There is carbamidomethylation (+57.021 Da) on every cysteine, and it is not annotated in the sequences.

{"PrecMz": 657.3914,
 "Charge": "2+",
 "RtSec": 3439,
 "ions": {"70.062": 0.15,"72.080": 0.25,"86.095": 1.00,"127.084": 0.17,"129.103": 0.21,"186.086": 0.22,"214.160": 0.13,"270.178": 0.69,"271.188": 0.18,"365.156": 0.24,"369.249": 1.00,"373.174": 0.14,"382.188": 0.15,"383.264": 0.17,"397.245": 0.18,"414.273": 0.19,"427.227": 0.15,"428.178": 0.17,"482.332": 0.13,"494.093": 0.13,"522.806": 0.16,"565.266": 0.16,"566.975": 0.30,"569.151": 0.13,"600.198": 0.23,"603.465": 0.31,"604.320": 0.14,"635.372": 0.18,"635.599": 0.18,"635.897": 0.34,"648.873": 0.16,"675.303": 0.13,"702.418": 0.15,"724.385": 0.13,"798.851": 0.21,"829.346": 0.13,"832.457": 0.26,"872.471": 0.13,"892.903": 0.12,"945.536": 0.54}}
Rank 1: VGLVIGK[Carbamyl]GGETIK (35%)
Assignments:
- y_6, 604.320
- y_8, 832.457
- y_9, 945.536
- y_10++, 522.806
- b_3, 270.178
- b_4, 369.249
- b_5, 482.332
- a_2, 129.103
- parent-NH3++, 648.873
- internal GLVI, 383.264
- imm(V), 72.080
- imm(L/I), 86.095

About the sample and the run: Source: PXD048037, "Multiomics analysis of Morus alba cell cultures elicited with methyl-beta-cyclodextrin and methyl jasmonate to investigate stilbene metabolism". Sample species: Morus alba. Protein digestion was performed with trypsin. Fragmentation by CID; spectra measured on 6550 iFunnel Q-TOF LC/MS.